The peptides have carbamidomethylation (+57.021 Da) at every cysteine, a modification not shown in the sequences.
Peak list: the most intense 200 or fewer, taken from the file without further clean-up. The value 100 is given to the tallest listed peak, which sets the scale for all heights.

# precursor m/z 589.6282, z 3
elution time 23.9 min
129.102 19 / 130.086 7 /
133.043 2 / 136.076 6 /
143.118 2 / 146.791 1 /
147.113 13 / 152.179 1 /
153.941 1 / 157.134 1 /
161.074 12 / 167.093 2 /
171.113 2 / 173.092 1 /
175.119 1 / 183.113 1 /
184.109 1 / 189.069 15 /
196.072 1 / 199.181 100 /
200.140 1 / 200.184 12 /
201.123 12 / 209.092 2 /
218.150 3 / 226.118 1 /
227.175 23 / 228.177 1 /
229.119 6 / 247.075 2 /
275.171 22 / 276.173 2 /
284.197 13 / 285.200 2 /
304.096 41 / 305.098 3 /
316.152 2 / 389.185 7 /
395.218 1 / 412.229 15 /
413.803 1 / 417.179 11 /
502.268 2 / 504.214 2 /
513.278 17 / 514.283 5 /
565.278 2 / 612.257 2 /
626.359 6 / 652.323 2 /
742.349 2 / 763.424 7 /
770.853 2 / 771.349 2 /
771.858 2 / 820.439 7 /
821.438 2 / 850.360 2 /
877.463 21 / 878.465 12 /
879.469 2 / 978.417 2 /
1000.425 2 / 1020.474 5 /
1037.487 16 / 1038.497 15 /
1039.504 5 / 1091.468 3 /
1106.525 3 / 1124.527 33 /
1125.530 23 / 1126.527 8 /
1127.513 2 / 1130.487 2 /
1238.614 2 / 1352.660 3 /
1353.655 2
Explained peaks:
y1-H2O	129.102
y1-NH3	130.086
C(cam) immonium	133.043
internal LG-CO	143.118
y1	147.113
internal GM-CO	161.074
internal LG	171.113
internal GM	189.069
a2	199.181
y2-H2O	200.140
a2 13C	200.184
y2-NH3	201.123
y2	218.150
b2	227.175
b2 13C	228.177
internal DL	229.119
internal MD	247.075
y3	275.171
y3 13C	276.173
b3	284.197
b3 13C	285.200
internal GMD	304.096
internal GMD 13C	305.098
internal DLS	316.152
y4	412.229
internal LGMD	417.179
y5	513.278
y5 13C	514.283
y6	626.359
y14++	742.349
y7	763.424
y15++	770.853
y15++ 13C	771.349
y15++ 13C2	771.858
y8	820.439
y8 13C	821.438
y9	877.463
y9 13C	878.465
y9 13C2	879.469
y10-NH3	1020.474
y10	1037.487
y10 13C	1038.497
y10 13C2	1039.504
y11-H2O	1106.525
y11	1124.527
y11 13C	1125.530
y11 13C2	1126.527
Peptide call: ILGMDLSCGGHLTHGAK (99%)
Modifications: only the fixed ones
Theoretical neutral mass: 1765.8604 Da
Explained intensity: 90%
Bonds covered: 13 of 16
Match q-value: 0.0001
From protein: Serine hydroxymethyltransferase (glyA, P56089)
Residues: 113-129
Organism: Helicobacter pylori
Neutral mass: 1765.863 Da
Order taken from the database: M4-L6

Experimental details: The sample: organism: Helicobacter pylori. Digestion enzyme: trypsin.